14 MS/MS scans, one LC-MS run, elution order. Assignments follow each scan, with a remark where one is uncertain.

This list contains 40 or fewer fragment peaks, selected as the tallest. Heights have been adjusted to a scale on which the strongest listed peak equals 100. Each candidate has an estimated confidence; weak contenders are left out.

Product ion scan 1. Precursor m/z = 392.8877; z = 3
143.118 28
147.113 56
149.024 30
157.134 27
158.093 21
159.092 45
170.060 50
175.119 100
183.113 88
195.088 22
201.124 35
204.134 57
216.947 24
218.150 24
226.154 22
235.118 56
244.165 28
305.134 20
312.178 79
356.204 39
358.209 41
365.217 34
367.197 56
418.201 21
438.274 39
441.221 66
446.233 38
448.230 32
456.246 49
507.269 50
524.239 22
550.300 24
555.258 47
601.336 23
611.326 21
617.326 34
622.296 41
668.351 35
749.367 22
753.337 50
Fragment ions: 147.113 is y1, 611.326 is y6, 438.274 is b5, 507.269 is b11-NH3++, 143.118 is a2
Candidate: GLLGPQGPRGD[Dehydrated]K, very weak, 35%
Measured neutral mass: 1175.641 Da

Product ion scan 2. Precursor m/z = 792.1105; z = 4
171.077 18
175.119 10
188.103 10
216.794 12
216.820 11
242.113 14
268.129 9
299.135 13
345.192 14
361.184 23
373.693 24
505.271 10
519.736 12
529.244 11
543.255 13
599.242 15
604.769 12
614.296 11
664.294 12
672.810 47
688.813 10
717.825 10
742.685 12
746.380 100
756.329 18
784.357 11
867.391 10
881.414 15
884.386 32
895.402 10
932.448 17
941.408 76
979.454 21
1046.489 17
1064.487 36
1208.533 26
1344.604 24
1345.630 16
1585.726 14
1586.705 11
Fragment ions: none
Candidate: no reliable match
Measured neutral mass: 3164.413 Da

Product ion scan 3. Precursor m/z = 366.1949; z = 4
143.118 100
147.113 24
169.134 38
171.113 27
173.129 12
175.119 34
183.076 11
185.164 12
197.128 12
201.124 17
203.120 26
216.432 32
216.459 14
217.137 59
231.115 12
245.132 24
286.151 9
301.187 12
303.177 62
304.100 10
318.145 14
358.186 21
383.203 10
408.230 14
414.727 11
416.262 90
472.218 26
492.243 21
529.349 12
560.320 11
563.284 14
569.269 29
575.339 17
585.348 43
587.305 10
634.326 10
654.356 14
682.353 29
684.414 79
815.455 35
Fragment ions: 147.113 is y1, 492.243 is y4, 563.284 is y5, 634.326 is y6, 587.305 is b5, 358.186 is b6++, 414.727 is b7++, 183.076 is b2-NH3
Candidate: AQHLHQLAAD[Dehydrated]TFK, very weak, 25%; alternatively AQHLHQLAADT[Dehydrated]FK, very weak, 15%
The site of the modification is ambiguous.
Measured neutral mass: 1460.750 Da

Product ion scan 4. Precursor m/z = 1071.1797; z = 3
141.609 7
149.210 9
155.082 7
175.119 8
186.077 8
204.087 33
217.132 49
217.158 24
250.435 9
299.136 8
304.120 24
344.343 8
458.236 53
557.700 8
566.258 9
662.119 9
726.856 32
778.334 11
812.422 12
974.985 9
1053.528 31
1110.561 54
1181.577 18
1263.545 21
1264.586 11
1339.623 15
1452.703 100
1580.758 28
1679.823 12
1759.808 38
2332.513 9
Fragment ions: 175.119 is y1, 458.236 is y4, 812.422 is y8, 1053.528 is y11, 1110.561 is y12, 1181.577 is y13, 1452.703 is y16, 726.856 is y16++, 1580.758 is y18, 1679.823 is y19, 974.985 is y22++, 155.082 is b2, 299.136 is b4, 566.258 is b7, 778.334 is b9, 1263.545 is b14, 1759.808 is b20
Candidate: GPSGPP[Oxidation]GPDGNKGEP[Oxidation]GVVGAP[Oxidation]GTAGPSGPSGLPGER, very weak, 35%
Measured neutral mass: 3210.517 Da

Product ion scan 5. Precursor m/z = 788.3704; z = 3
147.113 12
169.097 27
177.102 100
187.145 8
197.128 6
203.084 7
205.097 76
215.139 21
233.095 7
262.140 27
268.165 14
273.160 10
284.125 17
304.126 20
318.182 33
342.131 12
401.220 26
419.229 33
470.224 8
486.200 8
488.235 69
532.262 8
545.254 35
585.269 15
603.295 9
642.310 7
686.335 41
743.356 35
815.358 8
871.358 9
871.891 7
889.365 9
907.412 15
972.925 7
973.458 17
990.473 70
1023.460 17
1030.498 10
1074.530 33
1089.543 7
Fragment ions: 147.113 is y1, 262.140 is y2, 488.235 is y4, 686.335 is y6, 1074.530 is y10, 815.358 is y14++, 871.891 is y15++, 907.412 is y16++, 972.925 is y17++, 1023.460 is y18++, 205.097 is b2, 318.182 is b3, 419.229 is b4, 470.224 is y4-H2O, 401.220 is b4-H2O, 532.262 is b5-H2O, 603.295 is b6-H2O, 177.102 is a2, 187.145 is internal IT-CO, 197.128 is internal IT-H2O, 203.084 is internal MA, 215.139 is internal IT, 233.095 is internal TM, 342.131 is internal PED
Candidate: GFITMALNSC[Carbamidomethyl]H[Carbamidomethyl]TSSLPTPEDK, moderate, 70%
Measured neutral mass: 2362.089 Da

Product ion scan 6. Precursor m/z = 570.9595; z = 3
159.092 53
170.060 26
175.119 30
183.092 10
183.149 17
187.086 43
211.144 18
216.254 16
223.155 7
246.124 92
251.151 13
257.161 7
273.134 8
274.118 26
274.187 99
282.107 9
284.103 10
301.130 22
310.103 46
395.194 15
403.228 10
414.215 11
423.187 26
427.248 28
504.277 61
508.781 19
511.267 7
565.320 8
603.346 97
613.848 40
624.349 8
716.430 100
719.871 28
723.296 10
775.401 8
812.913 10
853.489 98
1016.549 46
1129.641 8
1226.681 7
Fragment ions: 175.119 is y1, 274.187 is y2, 403.228 is y3, 504.277 is y4, 603.346 is y5, 716.430 is y6, 853.489 is y7, 427.248 is y7++, 1016.549 is y8, 508.781 is y8++, 1129.641 is y9, 565.320 is y9++, 1226.681 is y10, 613.848 is y10++, 274.118 is b2, 257.161 is y2-NH3, 246.124 is a2, 183.149 is internal PL-CO, 211.144 is internal PL, 223.155 is internal HL-CO, 251.151 is internal HL, 273.134 is internal WN-CO, 301.130 is internal WN, 414.215 is internal LYH, 511.267 is internal PLYH, 624.349 is internal PLYHL, 159.092 is Imm-W
Candidate: SWND[Dehydrated]PLYHLVTEVR, strong, 85%
Precursor mass error: +2.4 ppm
Bonds covered: 11 of 13
Measured neutral mass: 1709.857 Da

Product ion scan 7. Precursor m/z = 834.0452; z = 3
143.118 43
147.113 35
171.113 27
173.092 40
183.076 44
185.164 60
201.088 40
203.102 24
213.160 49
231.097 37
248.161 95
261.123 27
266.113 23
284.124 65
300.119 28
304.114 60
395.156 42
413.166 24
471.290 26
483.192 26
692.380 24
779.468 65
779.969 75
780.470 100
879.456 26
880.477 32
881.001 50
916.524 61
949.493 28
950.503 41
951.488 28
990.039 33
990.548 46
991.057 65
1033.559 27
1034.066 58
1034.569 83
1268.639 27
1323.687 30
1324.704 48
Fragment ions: none
Candidate: none found
Measured neutral mass: 2499.114 Da

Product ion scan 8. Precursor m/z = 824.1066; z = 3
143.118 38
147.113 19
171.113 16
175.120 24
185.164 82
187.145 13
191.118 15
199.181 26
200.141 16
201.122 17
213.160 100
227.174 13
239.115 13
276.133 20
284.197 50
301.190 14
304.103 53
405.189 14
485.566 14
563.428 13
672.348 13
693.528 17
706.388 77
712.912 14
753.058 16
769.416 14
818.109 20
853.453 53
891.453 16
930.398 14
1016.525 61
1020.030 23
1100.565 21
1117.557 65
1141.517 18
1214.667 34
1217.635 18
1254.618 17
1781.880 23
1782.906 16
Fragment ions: 175.120 is y1, 706.388 is y6, 853.453 is y7, 1016.525 is y8, 1117.557 is y9, 1254.618 is y10, 1781.880 is y15, 891.453 is y15++, 213.160 is b2, 284.197 is b3, 1214.667 is b12, 185.164 is a2, 200.141 is internal AK, 201.122 is internal LS, 239.115 is internal HT, 276.133 is internal AFG
Candidate: VLAFGAKPESTLHTYFPSFLSR with an M+2 precursor, strong, 90%
Bonds covered: 9 of 21
From protein: Transmembrane protein 214 (TMEM214, A4FV45)
Measured neutral mass: 2469.298 Da (M+2 peak)

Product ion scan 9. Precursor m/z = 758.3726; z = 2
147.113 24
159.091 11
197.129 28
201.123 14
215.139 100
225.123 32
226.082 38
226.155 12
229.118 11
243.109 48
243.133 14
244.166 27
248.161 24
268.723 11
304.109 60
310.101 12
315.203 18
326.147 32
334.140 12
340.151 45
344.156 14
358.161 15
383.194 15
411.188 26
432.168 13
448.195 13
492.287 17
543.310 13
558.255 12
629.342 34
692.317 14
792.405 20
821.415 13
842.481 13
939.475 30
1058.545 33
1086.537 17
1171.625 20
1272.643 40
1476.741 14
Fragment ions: 147.113 is y1, 248.161 is y2, 492.287 is y4, 629.342 is y5, 792.405 is y6, 939.475 is y7, 1086.537 is y8, 243.133 is b2, 358.161 is b3, 225.123 is b2-H2O, 340.151 is b3-H2O, 411.188 is b4-H2O, 558.255 is b5-H2O, 215.139 is a2, 201.123 is internal LD-CO, 229.118 is internal LD, 334.140 is internal DAF, 432.168 is internal YHM, 448.195 is internal FYH
Candidate: ELDAFFYHMLTK with an M+1 precursor, very strong, 99%
Bonds covered: 9 of 11
From protein: Secretagogin (SCGN, A5PJN0)
Measured neutral mass: 1514.731 Da (M+1 peak)

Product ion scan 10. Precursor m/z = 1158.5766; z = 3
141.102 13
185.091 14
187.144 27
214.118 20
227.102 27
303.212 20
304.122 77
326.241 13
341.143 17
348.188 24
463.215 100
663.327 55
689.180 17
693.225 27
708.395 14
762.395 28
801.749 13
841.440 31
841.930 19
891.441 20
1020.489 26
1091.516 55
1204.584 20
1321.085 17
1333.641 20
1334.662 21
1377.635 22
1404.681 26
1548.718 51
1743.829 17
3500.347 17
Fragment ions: 348.188 is y4, 463.215 is y5, 663.327 is y7, 762.395 is y8, 891.441 is y9, 1020.489 is y10, 1091.516 is y11, 1204.584 is y12, 1333.641 is y13, 1404.681 is y14, 1548.718 is y16, 841.440 is b16++, 187.144 is a2
Candidate: TIGTKPVAHVDQFTADMLGSAELAEEVSLN[Deamidated]GSGK, strong, 90%
Precursor mass error: +1.4 ppm
Bonds covered: 12 of 33
From protein: T-complex protein 1 subunit delta (CCT4, Q2T9X2)
Measured neutral mass: 3472.708 Da

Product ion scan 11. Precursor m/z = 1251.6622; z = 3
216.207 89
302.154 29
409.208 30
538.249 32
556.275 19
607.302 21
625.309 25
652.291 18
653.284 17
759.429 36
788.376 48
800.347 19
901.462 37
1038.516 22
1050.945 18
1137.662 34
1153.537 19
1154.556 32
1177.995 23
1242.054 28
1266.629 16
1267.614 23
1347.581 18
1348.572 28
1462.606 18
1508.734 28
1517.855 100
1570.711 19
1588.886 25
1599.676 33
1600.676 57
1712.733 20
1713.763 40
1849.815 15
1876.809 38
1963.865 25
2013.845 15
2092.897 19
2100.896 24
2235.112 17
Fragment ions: 1137.662 is y11, 1517.855 is y15, 759.429 is y15++, 1588.886 is y16, 1508.734 is b14
Candidate: DEKPLPLDTAEEGLPSTAAQVAPPSVPGLEAEVPVVK with an M+2 precursor, weak, 60%
Measured neutral mass: 3751.965 Da (M+2 peak)

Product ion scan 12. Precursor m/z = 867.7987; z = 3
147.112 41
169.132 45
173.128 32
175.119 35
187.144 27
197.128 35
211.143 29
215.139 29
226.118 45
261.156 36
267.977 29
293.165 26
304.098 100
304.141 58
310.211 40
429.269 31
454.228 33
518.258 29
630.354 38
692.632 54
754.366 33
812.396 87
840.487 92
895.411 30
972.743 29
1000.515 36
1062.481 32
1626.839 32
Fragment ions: 147.112 is y1, 261.156 is y2, 630.354 is y5, 840.487 is y7, 1000.515 is y8, 215.139 is b2, 429.269 is b4, 197.128 is b2-H2O, 310.211 is b3-H2O, 187.144 is a2, 454.228 is internal PQLD, 518.258 is internal PVYAS
Candidate: LTLTPVYASPQLDLSC[Carbamidomethyl]PLLQQNK with an M+2 precursor, strong, 90%
Bonds covered: 7 of 22
From protein: Nucleoporin 210 (NUP210, F1MPW7)
Measured neutral mass: 2600.374 Da (M+2 peak)

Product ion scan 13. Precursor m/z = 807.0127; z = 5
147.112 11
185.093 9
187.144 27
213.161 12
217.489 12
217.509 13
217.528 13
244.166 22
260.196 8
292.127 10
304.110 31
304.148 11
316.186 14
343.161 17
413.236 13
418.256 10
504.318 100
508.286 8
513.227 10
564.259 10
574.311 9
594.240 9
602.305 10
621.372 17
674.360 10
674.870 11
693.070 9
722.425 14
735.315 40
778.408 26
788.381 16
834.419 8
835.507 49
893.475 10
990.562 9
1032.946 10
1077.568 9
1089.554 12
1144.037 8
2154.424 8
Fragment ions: 147.112 is y1, 260.196 is y2, 504.318 is y4, 722.425 is b6, 835.507 is b7, 418.256 is b7++, 674.360 is b12++, 187.144 is a2, 343.161 is internal NDI, 508.286 is internal IKHE, 513.227 is internal PSVND
Candidate: TIKHELLPSVNDIIAVGPEHFYATNDHYFSDPFLK with an M+3 precursor, weak, 60%
Measured neutral mass: 4030.027 Da (M+3 peak)

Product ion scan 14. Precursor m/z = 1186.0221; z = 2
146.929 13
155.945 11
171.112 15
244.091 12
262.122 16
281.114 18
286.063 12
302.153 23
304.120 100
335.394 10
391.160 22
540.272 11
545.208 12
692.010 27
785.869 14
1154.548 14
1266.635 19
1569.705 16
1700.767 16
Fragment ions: 281.114 is y2, 171.112 is b2, 302.153 is b3, 1266.635 is b11, 1569.705 is b14, 1700.767 is b15, 391.160 is internal FNE
Candidate: AVMVSHYIHDLSSEMFNEFD, strong, 90%
Precursor mass error: -0.0 ppm
Bonds covered: 6 of 19
Measured neutral mass: 2370.030 Da

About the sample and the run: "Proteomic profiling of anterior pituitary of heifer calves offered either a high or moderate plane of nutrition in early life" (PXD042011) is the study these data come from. Derived from Bos taurus. Sample conditions: material: anterior pituitary; treatment: high plane of nutrition; time: 21 weeks of age. Cleaved with trypsin. MS/MS on Q Exactive HF, fragmentation by HCD.